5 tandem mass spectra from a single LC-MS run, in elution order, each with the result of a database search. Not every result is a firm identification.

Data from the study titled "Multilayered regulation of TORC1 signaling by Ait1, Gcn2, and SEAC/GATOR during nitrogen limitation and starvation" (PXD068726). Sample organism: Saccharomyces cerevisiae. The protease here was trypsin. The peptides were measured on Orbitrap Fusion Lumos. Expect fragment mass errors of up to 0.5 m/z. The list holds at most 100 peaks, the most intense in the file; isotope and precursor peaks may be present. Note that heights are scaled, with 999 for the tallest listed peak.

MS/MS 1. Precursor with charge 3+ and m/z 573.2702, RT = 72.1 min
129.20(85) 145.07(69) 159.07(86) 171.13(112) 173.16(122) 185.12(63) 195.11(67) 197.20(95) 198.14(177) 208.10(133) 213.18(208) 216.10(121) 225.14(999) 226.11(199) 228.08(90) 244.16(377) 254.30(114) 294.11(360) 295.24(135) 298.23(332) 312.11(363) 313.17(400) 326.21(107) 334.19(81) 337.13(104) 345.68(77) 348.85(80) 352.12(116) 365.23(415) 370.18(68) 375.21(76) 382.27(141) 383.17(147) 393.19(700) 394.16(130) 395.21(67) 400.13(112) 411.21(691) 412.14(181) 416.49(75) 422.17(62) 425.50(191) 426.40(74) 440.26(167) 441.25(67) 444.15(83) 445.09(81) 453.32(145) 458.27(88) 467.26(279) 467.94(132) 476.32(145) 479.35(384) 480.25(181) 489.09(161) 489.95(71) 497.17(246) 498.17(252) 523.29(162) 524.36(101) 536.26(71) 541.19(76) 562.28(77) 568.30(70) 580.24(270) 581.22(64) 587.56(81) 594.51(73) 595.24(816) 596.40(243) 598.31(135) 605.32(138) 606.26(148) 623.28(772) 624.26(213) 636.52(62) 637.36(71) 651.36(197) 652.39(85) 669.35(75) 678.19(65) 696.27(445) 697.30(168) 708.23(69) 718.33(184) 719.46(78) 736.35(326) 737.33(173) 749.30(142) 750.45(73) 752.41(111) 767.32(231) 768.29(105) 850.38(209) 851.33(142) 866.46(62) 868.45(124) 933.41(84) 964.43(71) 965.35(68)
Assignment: SHSVPDLNTATPS[+79.9663]SPK
Certainty: 0.98
Runners-up: none
Calculated mass: 1716.7720 Da
From protein: Low affinity vacuolar monovalent cation/H(+) antiporter (VNX1, P42839)
Position in protein: 108-123
Organism: Saccharomyces cerevisiae
What each peak is:
m/z 244.16: y(2)
m/z 498.17: y(4)
m/z 595.24: y(5)
m/z 298.23: y(5)^2
m/z 696.27: y(6)
m/z 767.32: y(7)
m/z 868.45: y(8)
m/z 225.14: b(2)
m/z 312.11: b(3)
m/z 411.21: b(4)
m/z 623.28: b(6)
m/z 736.35: b(7)
m/z 850.38: b(8)
m/z 476.32: b(9)^2
m/z 562.28: b(11)^2
m/z 313.17: y(3)-H2O
m/z 400.13: y(4)-H3PO4
m/z 497.17: y(5)-H3PO4
m/z 598.31: y(6)-H3PO4
m/z 678.19: y(6)-H2O
m/z 669.35: y(7)-H3PO4
m/z 749.30: y(7)-H2O
m/z 964.43: y(9)-H2O
m/z 294.11: b(3)-H2O
m/z 393.19: b(4)-H2O
m/z 718.33: b(7)-H2O
m/z 933.41: b(9)-H2O
m/z 383.17: a(4)
m/z 605.32: y(12)-H3PO4^2 or b(6)-H2O
m/z 606.26: y(11)^2 or b(6)-NH3
m/z 394.16: b(4)-H2O+i
m/z 412.14: b(4)+i
m/z 596.40: y(5)+i
m/z 624.26: b(6)+i
m/z 697.30: y(6)+i
m/z 719.46: b(7)-H2O+i
m/z 750.45: y(7)-H2O+i
m/z 768.29: y(7)+i
m/z 851.33: b(8)+i

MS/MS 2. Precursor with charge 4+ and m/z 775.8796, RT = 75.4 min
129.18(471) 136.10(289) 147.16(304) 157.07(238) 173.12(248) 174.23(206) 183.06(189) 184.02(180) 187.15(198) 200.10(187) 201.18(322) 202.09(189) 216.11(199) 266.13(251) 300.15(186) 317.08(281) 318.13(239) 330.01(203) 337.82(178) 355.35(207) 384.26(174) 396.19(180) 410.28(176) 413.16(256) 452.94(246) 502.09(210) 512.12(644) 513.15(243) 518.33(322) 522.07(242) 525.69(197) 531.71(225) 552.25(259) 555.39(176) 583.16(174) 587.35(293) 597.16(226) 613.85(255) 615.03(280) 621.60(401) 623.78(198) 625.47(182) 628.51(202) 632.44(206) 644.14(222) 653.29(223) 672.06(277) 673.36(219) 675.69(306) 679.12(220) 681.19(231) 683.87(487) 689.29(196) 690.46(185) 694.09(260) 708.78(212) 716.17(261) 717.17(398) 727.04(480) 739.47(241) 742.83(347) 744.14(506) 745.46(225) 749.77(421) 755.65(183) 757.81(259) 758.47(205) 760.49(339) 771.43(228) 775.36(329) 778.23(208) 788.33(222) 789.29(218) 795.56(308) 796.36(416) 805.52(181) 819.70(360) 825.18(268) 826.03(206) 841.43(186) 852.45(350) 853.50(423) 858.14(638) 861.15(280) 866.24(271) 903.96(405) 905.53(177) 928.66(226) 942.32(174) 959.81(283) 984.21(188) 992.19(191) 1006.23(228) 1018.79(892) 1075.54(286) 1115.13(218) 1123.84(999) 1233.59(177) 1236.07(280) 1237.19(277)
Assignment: NSQTVSGT[+79.9663]PITQTESKKEENETISNVAK
Certainty: 0.40
Runners-up: NSQT[+79.9663]VSGTPITQTESKKEENETISNVAK (0.35); NSQTVS[+79.9663]GTPITQTESKKEENETISNVAK (0.15); NS[+79.9663]QTVSGTPITQTESKKEENETISNVAK (0.05)
The site of the modification is ambiguous.
From protein: Transcription regulatory protein SNF2 (SNF2, P22082)
Position in protein: 376-403
Organism: Saccharomyces cerevisiae
What each peak is (best match):
m/z 147.16: y(1)
m/z 317.08: y(3)
m/z 518.33: y(5)
m/z 1233.59: y(11)
m/z 853.50: y(15)^2
m/z 903.96: y(16)^2
m/z 1018.79: y(18)^2
m/z 717.17: y(19)^3
m/z 1123.84: y(20)^2
m/z 749.77: y(20)^3
m/z 330.01: b(3)
m/z 129.18: y(1)-H2O
m/z 200.10: y(2)-H2O
m/z 413.16: b(4)-H2O or y(4)-H2O

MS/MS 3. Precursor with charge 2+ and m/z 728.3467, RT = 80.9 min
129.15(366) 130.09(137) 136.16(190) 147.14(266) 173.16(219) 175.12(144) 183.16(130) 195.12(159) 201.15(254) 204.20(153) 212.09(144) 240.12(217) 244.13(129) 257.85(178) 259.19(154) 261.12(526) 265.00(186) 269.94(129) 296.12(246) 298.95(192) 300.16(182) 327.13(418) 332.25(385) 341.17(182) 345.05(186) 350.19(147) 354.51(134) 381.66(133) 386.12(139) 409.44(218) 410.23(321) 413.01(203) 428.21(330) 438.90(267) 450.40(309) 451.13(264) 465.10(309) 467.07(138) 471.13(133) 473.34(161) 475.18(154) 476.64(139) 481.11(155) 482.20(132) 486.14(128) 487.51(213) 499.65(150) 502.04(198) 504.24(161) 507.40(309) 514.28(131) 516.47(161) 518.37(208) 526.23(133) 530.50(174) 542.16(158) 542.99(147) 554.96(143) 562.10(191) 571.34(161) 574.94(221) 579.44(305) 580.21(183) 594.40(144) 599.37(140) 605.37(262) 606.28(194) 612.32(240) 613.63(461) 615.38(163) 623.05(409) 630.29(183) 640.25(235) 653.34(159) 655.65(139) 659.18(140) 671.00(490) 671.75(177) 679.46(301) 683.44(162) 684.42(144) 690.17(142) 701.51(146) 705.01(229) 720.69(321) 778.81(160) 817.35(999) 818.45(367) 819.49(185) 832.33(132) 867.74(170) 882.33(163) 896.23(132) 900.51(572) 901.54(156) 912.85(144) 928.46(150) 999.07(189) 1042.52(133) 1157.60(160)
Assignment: ISGSLT[+79.9663]PDSSVAGGK
Certainty: 0.98
Runners-up: none
Calculated mass: 1454.6654 Da
From protein: HMG2-induced ER-remodeling protein 1 (HER1, Q12276)
Position in protein: 1125-1139
Organism: Saccharomyces cerevisiae
What each peak is:
m/z 147.14: y(1)
m/z 204.20: y(2)
m/z 261.12: y(3)
m/z 332.25: y(4)
m/z 518.37: y(6)
m/z 605.37: y(7)
m/z 817.35: y(9)
m/z 409.44: y(9)^2
m/z 201.15: b(2)
m/z 129.15: y(1)-H2O
m/z 244.13: y(3)-NH3
m/z 900.51: y(10)-H3PO4
m/z 507.40: y(11)-H3PO4^2
m/z 1157.60: y(13)-H3PO4
m/z 579.44: y(13)-H3PO4^2
m/z 623.05: y(14)-H3PO4^2
m/z 183.16: b(2)-H2O
m/z 240.12: b(3)-H2O
m/z 327.13: b(4)-H2O
m/z 173.16: a(2)
m/z 679.46: precursor-H3PO4^2
m/z 818.45: y(9)+i
m/z 901.54: y(10)-H3PO4+i

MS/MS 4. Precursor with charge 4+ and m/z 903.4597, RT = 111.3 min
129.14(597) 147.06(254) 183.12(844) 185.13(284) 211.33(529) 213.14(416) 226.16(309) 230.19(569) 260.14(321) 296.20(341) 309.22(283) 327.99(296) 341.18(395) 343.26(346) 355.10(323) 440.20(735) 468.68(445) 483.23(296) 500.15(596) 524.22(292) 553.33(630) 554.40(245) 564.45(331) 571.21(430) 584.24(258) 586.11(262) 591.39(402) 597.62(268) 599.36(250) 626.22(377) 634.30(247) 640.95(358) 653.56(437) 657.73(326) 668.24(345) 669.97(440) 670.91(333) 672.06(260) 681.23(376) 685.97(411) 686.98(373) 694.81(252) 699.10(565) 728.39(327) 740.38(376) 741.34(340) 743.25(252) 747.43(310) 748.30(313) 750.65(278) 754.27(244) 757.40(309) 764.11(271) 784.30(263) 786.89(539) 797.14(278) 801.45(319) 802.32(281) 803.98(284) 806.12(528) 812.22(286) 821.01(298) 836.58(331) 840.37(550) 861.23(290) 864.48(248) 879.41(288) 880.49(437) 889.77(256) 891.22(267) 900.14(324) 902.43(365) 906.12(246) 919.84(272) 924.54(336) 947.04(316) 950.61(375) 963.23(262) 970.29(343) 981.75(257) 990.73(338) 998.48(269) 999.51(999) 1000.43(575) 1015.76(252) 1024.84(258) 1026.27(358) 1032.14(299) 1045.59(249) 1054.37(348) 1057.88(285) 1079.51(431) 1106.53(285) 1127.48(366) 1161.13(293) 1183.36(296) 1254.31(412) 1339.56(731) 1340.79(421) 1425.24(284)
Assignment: PITQIIS[+79.9663]ASDSEAGPKPSISLVPDKPSEPETSPR
Certainty: 0.65
Runners-up: PITQIISAS[+79.9663]DSEAGPKPSISLVPDKPSEPETSPR (0.15); PITQIISASDS[+79.9663]EAGPKPSISLVPDKPSEPETSPR (0.05)
The site of the modification is ambiguous.
From protein: Sterol 3-beta-glucosyltransferase (ATG26, Q06321)
Position in protein: 2-35
Organism: Saccharomyces cerevisiae
What each peak is (best match):
m/z 999.51: y(9)
m/z 1127.48: y(10)
m/z 1339.56: y(12)
m/z 919.84: y(17)^2
m/z 740.38: y(21)^3
m/z 764.11: y(22)^3
m/z 1057.88: y(30)^3
m/z 440.20: b(4)
m/z 553.33: b(5)
m/z 1106.53: b(10)
m/z 981.75: b(20)-H3PO4^2
m/z 183.12: a(2)
m/z 879.41: precursor-H3PO4^4
m/z 554.40: b(5)+i
m/z 1000.43: y(9)+i

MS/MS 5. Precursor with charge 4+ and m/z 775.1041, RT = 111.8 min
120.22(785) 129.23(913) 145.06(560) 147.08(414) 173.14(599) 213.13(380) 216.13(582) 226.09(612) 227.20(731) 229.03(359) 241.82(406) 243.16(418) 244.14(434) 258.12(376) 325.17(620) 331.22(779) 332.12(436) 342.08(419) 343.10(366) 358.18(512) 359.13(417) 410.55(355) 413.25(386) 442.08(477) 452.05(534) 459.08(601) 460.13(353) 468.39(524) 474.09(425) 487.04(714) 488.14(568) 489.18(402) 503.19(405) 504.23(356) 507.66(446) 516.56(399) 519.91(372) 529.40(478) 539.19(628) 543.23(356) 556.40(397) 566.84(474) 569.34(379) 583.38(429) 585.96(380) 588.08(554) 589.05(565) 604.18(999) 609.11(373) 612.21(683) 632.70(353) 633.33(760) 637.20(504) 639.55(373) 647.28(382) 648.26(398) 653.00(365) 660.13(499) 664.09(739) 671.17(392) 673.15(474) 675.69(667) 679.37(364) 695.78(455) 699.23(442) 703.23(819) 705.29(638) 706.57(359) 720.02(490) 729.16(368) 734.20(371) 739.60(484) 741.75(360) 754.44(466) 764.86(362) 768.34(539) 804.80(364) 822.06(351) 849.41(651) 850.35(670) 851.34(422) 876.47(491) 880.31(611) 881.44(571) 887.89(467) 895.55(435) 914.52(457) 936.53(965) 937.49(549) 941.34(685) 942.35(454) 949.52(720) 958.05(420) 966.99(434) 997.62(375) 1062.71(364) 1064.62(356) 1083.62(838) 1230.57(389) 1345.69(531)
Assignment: ATST[+79.9663]PGQGKQEPEDFVDFFSSESSKPSK
Certainty: 0.65
Runners-up: ATS[+79.9663]TPGQGKQEPEDFVDFFSSESSKPSK (0.30)
The site of the modification is ambiguous.
From protein: Epsin-3 (ENT3, P47160)
Position in protein: 225-252
Organism: Saccharomyces cerevisiae
What each peak is (best match):
m/z 147.08: y(1)
m/z 331.22: y(3)
m/z 633.33: y(6)
m/z 849.41: y(8)
m/z 936.53: y(9)
m/z 1083.62: y(10)
m/z 1230.57: y(11)
m/z 1345.69: y(12)
m/z 966.99: y(17)^2
m/z 173.14: b(2)
m/z 145.06: a(2)
m/z 120.22: imm F
m/z 937.49: y(9)+i